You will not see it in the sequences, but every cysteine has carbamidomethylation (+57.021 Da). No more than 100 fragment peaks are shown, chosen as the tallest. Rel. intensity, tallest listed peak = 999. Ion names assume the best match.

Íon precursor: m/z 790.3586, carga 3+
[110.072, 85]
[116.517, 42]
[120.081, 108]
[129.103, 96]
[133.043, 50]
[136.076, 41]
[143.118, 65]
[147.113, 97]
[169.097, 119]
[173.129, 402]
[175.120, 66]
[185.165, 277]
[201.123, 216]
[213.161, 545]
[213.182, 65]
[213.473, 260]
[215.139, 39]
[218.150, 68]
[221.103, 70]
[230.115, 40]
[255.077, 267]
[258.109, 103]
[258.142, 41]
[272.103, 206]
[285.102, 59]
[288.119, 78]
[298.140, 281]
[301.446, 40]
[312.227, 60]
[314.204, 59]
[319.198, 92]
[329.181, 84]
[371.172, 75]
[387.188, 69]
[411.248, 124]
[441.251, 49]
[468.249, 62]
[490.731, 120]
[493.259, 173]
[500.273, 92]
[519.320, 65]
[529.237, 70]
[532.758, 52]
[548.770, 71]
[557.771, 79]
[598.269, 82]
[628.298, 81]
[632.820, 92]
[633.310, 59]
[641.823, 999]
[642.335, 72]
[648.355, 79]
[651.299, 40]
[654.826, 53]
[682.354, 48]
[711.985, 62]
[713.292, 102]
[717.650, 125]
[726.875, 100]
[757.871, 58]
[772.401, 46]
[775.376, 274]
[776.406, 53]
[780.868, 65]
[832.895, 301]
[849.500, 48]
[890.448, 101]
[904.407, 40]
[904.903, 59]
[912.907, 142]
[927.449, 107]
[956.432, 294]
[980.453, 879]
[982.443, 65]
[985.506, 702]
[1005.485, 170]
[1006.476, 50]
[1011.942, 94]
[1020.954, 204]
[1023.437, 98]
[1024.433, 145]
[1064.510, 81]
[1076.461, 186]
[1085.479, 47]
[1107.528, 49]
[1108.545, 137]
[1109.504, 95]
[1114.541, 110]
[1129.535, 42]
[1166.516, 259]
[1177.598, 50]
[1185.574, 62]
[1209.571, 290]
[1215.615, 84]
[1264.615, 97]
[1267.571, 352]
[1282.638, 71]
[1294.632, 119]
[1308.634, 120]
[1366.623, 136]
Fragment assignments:
* 110.072 = imm. H
* 133.043 = imm. C(cam)
* 173.129 = a2
* 175.120 = y1
* 201.123 = b2
* 329.181 = b3
* 411.248 = y3
* 532.758 = y8++
* 632.820 = y10++
* 682.354 = y11++
* 713.292 = b13-NH3++
* 775.376 = y13++
* 832.895 = y14++
* 904.407 = y15-NH3++
* 904.903 = y15-NH3++ isotope
* 912.907 = y15++
* 927.449 = y7
* 956.432 = y16++
* 1011.942 = y17-H2O++
* 1020.954 = y17++
* 1064.510 = y8
* 1076.461 = y18-NH3++
* 1177.598 = y9
* 1264.615 = y10
Sequence: SLQESCN(deam)GEVSLHCLQDHVR (99%)
Modified residues: deamidation on N7; Molecular formula: C95H153N31O36S2; Theoretical neutral mass: 2368.0536 Da; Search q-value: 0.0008; Organism: Danio rerio; Stretches of unproven order: S1-L2, G8-E9, C14-D17, H18-V19

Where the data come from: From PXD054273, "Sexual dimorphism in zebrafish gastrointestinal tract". The specimen is from Danio rerio. Sample conditions: material: gastrointestinal tract. The protease used was trypsin. Instrument and fragmentation method: Q Exactive HF, HCD.